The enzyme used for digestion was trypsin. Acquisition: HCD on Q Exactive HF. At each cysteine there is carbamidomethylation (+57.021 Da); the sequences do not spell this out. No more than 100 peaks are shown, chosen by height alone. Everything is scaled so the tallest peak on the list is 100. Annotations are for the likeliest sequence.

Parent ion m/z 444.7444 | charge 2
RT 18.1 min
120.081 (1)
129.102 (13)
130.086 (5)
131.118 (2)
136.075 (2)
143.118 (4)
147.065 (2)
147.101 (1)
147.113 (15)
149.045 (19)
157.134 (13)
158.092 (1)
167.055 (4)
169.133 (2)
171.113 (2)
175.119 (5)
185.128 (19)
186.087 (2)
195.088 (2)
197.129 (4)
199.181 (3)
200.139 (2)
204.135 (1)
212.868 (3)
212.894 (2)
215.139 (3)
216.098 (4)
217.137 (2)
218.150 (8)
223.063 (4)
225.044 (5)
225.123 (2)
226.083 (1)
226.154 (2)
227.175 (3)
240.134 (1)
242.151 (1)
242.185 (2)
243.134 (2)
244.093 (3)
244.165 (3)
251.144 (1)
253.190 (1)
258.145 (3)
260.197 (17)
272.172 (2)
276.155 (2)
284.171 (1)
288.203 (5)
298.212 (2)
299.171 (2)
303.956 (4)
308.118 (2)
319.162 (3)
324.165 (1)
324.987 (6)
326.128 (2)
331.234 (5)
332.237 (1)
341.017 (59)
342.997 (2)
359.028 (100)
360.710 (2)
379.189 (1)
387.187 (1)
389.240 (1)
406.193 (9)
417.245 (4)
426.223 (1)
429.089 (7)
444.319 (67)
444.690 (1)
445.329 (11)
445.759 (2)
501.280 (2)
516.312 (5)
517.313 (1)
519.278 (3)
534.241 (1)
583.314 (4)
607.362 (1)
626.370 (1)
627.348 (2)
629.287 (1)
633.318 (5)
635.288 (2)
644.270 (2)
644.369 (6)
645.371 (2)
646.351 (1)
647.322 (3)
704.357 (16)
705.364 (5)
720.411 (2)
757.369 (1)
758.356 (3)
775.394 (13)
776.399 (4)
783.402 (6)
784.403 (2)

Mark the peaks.
147.113: y1 +K, 319.162: y3 +GD, 406.193: y4 +S, 519.278: y5 +I, 633.318: y6 +N, 704.357: y7 +A, 775.394: y8 +A, 185.128: b2 +LA, 627.348: b7, 129.102: y1-H2O, 130.086: y1-NH3, 195.088: y4-NH3^2, 157.134: a2, 240.134: internal ISG-H2O, 258.145: internal ISG, 299.171: internal ANI, 705.364: y7+i, 776.399: y8+i

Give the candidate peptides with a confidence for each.
LAANISGDK (confident, 99%)

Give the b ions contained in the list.
b2 and b7.

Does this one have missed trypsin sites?
Missed sites: 0.

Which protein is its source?
60S ribosome subunit biogenesis protein NIP7 homolog (NIP7, Q9Y221), residues 54 to 62.

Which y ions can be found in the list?
y1, y3, y4, y5, y6, y7 and y8.